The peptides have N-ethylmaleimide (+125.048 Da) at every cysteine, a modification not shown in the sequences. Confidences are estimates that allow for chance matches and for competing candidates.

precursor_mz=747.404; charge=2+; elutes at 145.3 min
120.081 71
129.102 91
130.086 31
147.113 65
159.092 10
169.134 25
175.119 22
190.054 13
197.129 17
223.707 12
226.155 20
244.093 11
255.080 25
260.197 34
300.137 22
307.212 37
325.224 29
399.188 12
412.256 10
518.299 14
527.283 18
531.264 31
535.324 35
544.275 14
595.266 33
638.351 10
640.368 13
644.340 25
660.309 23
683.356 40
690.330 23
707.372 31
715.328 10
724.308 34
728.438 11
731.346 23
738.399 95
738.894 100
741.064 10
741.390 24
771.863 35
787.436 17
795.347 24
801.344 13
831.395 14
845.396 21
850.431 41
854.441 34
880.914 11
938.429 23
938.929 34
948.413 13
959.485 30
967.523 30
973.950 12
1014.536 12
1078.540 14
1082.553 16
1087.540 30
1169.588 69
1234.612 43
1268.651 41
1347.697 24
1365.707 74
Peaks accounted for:
imm. F	120.081
y1-H2O+	129.102
y1-NH3+	130.086
y1+	147.113
int(PV-CO)	169.134
int(PV)	197.129
b2+	226.155
int(DQ)	244.093
y2+	260.197
b3-H2O+	307.212
b3+	325.224
int(PVSD)	399.188
b4+	412.256
y4-NH3+	518.299
b5+	527.283
y4+	535.324
b10++	544.275
b6+	640.368
y12++	683.356
y6+	707.372
precursor-H2O++	738.399
precursor-NH3++	738.894
b7+	787.436
y7+	854.441
b9+	959.485
y8+	967.523
y9+	1082.553
b10+	1087.540
y10+	1169.588
b11+	1234.612
y11+	1268.651
b12+	1347.697
y12+	1365.707
Leading candidate: KPVSDLFGDQFIK [0.99]
Molecular formula: C70H108N16O20; Calculated monoisotopic mass: 1492.7926 Da; Share of listed intensity explained: 66%; Cleavages seen: 11 of 12; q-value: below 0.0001; Residues whose order the peaks leave open: G8-D9

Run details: Material from Drosophila melanogaster was analysed. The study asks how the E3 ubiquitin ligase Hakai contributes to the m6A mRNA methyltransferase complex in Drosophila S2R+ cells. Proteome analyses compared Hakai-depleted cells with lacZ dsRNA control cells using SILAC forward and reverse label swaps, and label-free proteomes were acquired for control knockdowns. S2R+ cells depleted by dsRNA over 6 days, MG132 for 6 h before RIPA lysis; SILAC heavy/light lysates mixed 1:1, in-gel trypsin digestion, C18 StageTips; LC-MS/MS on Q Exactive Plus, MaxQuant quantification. The sample: strain: S2R+; material: cells; genotype: control knockdown (lacZ dsRNA). The proteins underwent trypsin digestion. Peptides were fragmented with HCD and the spectra were recorded on Q Exactive Plus.